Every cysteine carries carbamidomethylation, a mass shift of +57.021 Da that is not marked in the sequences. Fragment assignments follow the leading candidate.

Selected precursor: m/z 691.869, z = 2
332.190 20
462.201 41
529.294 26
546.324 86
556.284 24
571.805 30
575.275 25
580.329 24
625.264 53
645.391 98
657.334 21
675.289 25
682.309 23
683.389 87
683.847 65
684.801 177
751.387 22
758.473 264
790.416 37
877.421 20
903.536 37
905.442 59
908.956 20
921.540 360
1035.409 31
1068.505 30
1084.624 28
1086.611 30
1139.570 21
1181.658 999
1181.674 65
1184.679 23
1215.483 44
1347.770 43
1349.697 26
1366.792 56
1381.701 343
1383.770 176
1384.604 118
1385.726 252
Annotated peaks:
332.190 → y(3) +QGK
546.324 → y(4) +K(hib)
645.391 → y(5) +V
758.473 → y(6) +I
921.540 → y(7) +Y
1084.624 → y(8) +Y
1181.658 → y(9) +P
462.201 → b(4)
625.264 → b(5) +Y
529.294 → y(4)-NH3
Candidate: SNPYYIVK(hib)QGK [0.85]
Calculated monoisotopic mass: 1381.7242 Da | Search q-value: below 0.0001 | From protein: Structural maintenance of chromosomes protein 3 (Smc3, Q9CW03) | Taxon: Mus musculus | Residues the ladder does not order: S1-N2, Q9-K11

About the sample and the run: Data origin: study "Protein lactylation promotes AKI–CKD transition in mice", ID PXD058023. The biological source of the sample is Mus musculus. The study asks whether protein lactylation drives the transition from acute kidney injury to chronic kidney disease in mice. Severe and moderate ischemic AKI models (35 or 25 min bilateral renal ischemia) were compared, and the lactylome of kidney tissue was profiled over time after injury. Conditions of this sample: material: kidney. The peptides come from proteins digested with trypsin. Tandem mass spectra were obtained on timsTOF Pro. Fragment m/z values are singly charged equivalents where a charge could be assigned, and as recorded otherwise.